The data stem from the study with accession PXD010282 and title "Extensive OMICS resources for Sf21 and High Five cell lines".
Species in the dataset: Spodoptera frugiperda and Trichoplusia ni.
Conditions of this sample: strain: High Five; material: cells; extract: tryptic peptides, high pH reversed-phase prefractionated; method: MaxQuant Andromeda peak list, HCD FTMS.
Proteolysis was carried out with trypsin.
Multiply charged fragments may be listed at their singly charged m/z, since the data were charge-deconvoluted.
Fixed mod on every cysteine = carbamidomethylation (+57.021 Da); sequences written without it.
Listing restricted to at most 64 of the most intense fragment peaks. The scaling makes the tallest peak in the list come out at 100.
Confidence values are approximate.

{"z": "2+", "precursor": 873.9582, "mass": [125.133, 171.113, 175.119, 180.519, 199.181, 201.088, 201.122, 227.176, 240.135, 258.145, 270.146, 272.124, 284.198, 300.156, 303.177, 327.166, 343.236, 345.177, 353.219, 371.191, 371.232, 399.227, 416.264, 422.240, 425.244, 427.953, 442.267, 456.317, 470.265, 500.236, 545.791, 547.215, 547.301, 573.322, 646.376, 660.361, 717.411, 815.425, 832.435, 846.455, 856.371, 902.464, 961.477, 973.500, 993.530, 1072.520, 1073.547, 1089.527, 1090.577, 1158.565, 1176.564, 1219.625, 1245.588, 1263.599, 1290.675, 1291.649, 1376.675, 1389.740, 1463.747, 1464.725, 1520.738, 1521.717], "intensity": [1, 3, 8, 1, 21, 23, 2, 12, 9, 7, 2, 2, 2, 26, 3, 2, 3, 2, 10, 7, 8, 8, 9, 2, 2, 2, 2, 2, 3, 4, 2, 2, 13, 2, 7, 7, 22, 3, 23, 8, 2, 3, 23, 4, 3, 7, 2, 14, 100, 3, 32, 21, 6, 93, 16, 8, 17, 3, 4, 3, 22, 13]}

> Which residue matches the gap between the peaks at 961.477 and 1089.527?
Subtraction gives 128.050, which matches the residue mass of glutamine (Q) (128.059).

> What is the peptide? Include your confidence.
LLGSLSSQEDAVMLQR
Confidence in the match: 0.99
Also possible: none in contention

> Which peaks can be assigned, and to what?
171.11  LG internal
175.12  y1
199.18  a2
201.12  SL internal
227.18  b2
240.14  LGS-H2O internal
258.15  LGS internal
284.20  b3
303.18  y2
343.24  a4
345.18  GSLS internal
353.22  b4-H2O
371.23  b4
399.23  y3-NH3
416.26  y3
547.30  y4
646.38  y5
717.41  y6
832.44  y7
961.48  y8
1072.52  y9-NH3
1089.53  y9
1158.57  y10-H2O
1176.56  y10
1245.59  y11-H2O
1263.60  y11
1376.68  y12
1520.74  y14

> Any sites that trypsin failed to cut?
Count: 0.